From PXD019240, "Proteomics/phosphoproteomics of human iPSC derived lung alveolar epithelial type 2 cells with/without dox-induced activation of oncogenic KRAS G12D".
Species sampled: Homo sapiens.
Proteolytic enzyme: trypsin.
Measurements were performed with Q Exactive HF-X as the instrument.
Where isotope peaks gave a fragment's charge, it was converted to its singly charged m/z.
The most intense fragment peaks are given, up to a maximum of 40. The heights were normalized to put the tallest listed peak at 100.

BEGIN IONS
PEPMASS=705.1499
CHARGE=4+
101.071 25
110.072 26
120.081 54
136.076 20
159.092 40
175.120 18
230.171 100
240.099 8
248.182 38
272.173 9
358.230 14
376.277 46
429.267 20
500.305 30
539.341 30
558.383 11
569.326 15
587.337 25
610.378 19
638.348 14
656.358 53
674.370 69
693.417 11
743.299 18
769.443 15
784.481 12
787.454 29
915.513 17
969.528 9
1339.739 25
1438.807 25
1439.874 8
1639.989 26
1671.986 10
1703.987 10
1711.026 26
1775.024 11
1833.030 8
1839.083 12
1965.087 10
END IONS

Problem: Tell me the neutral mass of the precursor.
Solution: It is 2816.570 Da, since (m/z − 1.00728) × 4 gives that value.

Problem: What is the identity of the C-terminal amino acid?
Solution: That is lysine (K).

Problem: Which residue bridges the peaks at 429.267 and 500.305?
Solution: The gap comes to 71.038. The residue that fits is alanine (A), residue mass 71.037.

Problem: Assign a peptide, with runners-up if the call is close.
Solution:
1) (tmt)-QAASSLQQASLK(tmt)LFEM(ox)AYK(tmt) (confidence 99%)

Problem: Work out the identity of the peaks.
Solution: imm. Q (101.071), imm. F (120.081), imm. Y (136.076), tag ion (230.171), b1 (358.230), y1 (376.277), b2 (429.267), b3 (500.305), y2 (539.341), int(SLK(tmt)) (558.383), b4-H2O (569.326), b4 (587.337), y3 (610.378), b5-H2O (656.358), b5 (674.370), y4-CH4SO (693.417), b6-H2O (769.443), b6 (787.454), b7 (915.513), y6-CH4SO (969.528), y8-CH4SO (1439.874), y10-CH4SO (1639.989), b12 (1671.986), y10 (1703.987), y11-CH4SO (1711.026), y11 (1775.024), y12-CH4SO (1839.083)

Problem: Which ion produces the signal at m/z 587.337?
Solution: Peak at m/z 587.337, assigned b4: the first 4 residues (QAAS), charge 1+.

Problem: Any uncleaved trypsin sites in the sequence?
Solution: 1 missed: after K12.

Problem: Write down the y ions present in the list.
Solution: y1, y2, y3, y10 and y11.